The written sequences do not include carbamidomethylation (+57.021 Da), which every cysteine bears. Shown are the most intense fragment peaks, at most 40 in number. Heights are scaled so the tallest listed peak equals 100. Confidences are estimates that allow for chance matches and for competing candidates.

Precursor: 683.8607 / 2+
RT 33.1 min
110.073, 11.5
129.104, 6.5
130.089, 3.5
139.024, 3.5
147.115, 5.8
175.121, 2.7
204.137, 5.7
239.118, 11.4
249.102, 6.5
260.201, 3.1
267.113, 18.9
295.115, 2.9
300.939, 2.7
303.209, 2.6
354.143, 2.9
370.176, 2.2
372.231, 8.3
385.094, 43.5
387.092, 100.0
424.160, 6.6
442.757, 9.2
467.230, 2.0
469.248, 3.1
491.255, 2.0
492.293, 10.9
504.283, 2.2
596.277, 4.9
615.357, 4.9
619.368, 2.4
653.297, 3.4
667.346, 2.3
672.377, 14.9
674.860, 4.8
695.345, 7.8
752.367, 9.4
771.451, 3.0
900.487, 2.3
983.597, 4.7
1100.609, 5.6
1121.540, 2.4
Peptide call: not identified

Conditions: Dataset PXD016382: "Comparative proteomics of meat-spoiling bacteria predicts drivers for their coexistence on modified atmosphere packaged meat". Conditions of this sample: material: bacterial cells; medium: meat simulation medium; time: exponential growth phase. Digestion was done with trypsin. Fragmentation by HCD; spectra measured on Q Exactive HF-X.